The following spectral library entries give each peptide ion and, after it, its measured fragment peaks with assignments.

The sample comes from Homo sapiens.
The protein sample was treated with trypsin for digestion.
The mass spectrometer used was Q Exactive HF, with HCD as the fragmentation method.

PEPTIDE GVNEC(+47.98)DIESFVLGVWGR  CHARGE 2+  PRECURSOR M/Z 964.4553
(1149.616 100.0) y10
(418.222 96.6) y3
(574.313 94.2) y5
(1020.567 91.9) y9
(687.397 89.5) y6
(1150.593 54.7)
(510.115 54.0) int NEC(+47.98)D
(786.466 53.0) y7
(933.540 39.3) y8
(232.141 35.5) y2
(1262.699 35.0) y11
(872.885 28.3)
(666.205 25.4) b6
(244.093 21.4) int NE
(400.185 17.5) b4
(934.531 16.6)
(1377.724 16.4) y12
(649.174 15.4) b6-NH3
(175.120 14.7) y1
(271.141 14.1) b3
(517.292 13.4) y4
(1151.542 12.0)
(183.149 10.7)
(1094.613 10.4)
(1131.600 10.1) y10-H2O
(185.165 9.7) int VL-CO
(1095.600 9.7)
(1030.591 9.6)
(1378.697 9.3)
(595.198 9.0)
(873.875 9.0)
(779.285 8.9) b7
(157.098 8.7) b2
(623.198 8.4)
(734.259 8.4)
(213.162 8.2) int VL
(752.235 8.2)
(326.174 8.0)
(946.456 6.9)
(169.134 6.6)
(493.089 6.5)
(511.111 6.1)
(898.470 6.1)
(284.199 6.1)
(211.143 6.0)
(282.181 6.0)
(584.227 5.8)
(648.191 5.8) b6-H2O
(426.202 5.3)
(443.228 5.3)
(935.438 5.2)
(226.082 5.1) int NE-H2O
(1096.571 5.0)
(576.304 5.0)
(383.166 4.6)
(751.284 4.5)
(912.381 4.4)
(762.274 4.3)
(197.128 4.2)
(680.247 4.2)
(899.450 4.1)
(689.387 4.1)
(795.254 4.0)
(835.451 3.9)
Chance of being right: 90%